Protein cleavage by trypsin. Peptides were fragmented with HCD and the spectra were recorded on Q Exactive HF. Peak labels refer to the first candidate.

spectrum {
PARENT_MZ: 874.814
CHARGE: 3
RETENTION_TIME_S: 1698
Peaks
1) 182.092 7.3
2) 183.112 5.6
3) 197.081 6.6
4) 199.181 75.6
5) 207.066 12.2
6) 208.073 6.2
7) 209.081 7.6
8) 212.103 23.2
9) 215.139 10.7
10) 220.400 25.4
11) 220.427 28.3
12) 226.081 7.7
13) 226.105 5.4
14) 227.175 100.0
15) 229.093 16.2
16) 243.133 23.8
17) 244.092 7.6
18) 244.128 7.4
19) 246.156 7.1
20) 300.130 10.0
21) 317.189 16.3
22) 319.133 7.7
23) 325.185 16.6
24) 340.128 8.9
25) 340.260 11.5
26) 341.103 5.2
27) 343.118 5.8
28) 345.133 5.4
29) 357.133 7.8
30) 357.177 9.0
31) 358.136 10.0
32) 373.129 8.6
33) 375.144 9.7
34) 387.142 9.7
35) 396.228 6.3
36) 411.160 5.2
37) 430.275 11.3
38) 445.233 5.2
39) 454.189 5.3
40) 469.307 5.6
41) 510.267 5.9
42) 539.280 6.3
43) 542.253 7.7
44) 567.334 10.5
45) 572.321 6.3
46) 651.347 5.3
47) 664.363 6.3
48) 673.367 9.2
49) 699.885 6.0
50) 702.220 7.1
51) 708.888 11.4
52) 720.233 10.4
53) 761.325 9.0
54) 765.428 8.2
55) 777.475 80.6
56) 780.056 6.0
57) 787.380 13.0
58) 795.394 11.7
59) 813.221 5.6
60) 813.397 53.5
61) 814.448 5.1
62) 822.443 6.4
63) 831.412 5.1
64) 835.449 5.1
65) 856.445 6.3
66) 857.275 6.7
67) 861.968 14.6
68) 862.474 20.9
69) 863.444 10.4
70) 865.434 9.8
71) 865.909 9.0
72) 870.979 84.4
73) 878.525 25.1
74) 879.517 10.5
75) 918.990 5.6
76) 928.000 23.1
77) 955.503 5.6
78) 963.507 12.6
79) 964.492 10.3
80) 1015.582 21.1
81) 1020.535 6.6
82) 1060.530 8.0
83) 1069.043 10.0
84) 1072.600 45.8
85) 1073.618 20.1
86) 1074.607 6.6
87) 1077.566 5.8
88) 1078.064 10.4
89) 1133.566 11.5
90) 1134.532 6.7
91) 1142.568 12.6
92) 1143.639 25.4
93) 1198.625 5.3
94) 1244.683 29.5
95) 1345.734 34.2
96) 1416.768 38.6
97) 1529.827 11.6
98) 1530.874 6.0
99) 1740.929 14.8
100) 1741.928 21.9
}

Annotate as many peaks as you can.
246.16 = y2 | 317.19 = y3 | 430.28 = y4 | 567.33 = y5 | 777.48 = y7 | 878.53 = y8 | 1015.58 = y9 | 1072.60 = y10 | 1143.64 = y11 | 572.32 = y11^2 | 1244.68 = y12 | 1345.73 = y13 | 673.37 = y13^2 | 1416.77 = y14 | 708.89 = y14^2 | 1529.83 = y15 | 765.43 = y15^2 | 822.44 = y16^2 | 1740.93 = y17 | 870.98 = y17^2 | 928.00 = y18^2 | 963.51 = y19^2 | 1020.54 = y20^2 | 1077.57 = y21^2 | 1198.63 = y23^2 | 227.18 = b2 | 340.26 = b3 | 469.31 = b4 | 664.36 = y13-18^2 | 699.89 = y14-18^2 | 861.97 = y17-18^2 | 862.47 = y17-17^2 | 918.99 = y18-18^2 | 1069.04 = y21-17^2 | 1133.57 = y22-17^2 | 865.43 = b8-17 | 199.18 = a2 | 212.10 = int(NP) | 215.14 = int(LE-28) | 226.08 = int(EN-18) | 229.09 = int(NN) | 243.13 = int(LE) | 244.09 = int(EN) | 300.13 = int(NNA) | 325.19 = int(PNL) | 340.13 = int(ENN-18) | 357.18 = int(LEN) | 358.14 = int(ENN) | 1078.06 = y21^2 iso1 | 1741.93 = y17 iso1

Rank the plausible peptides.
LLLENNANPNLATTAGHTPLHIAAR
Match confidence: 90%
Competing matches: none found